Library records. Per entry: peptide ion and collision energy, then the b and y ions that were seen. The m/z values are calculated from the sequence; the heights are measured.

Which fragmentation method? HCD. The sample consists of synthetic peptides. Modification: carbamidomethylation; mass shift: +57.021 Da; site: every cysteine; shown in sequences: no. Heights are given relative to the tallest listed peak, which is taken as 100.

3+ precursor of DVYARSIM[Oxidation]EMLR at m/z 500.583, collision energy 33
175.119 16 y1
215.103 18 b2
288.203 3 y2
378.166 1 b3
419.243 6 y3
526.273 4 y8(2+)
548.286 7 y4
561.792 24 y9(2+)
605.304 1 b5
643.323 100 y10(2+)
692.336 1 b6
695.321 3 y5
805.420 2 b7
808.406 1 y6
895.438 1 y7

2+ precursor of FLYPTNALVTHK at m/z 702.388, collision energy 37
147.113 8 y1
261.160 100 b2
284.172 31 y2
385.219 48 y3
391.730 1 y7(2+)
424.223 2 b3
442.253 3 y8(2+)
484.288 26 y4
490.780 33 y9(2+)
521.276 1 b4
572.311 6 y10(2+)
597.372 17 y5
668.409 15 y6
782.452 22 y7
883.500 28 y8
980.552 61 y9
1143.616 12 y10
1256.700 1 y11

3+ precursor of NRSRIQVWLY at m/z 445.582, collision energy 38
182.081 100 y1
257.646 10 b4(2+)
271.151 3 b2
295.165 6 y2
314.188 7 b5(2+)
378.217 70 b6(2+)
427.751 57 b7(2+)
520.791 71 b8(2+)
577.333 11 b9(2+)
580.313 4 y4
627.369 6 b5
755.427 4 b6
854.495 15 b7
1040.575 4 b8

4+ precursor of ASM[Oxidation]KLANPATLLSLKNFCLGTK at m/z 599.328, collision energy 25
147.113 5 y1
159.076 9 b2
366.689 10 b7(2+)
415.215 25 b8(2+)
450.734 15 b9(2+)
498.950 3 y13(3+)
501.258 7 b10(2+)
547.291 3 b5
554.980 49 y15(3+)
584.313 19 y10(2+)
592.994 9 y16(3+)
618.328 9 b6
640.855 29 y11(2+)
697.066 4 y19(3+)
697.397 23 y12(2+)
725.365 7 y6
732.371 33 b7
746.078 15 y20(3+)
747.921 100 y13(2+)
775.089 8 y21(3+)
783.440 14 y14(2+)
831.966 34 y15(2+)
839.408 6 y7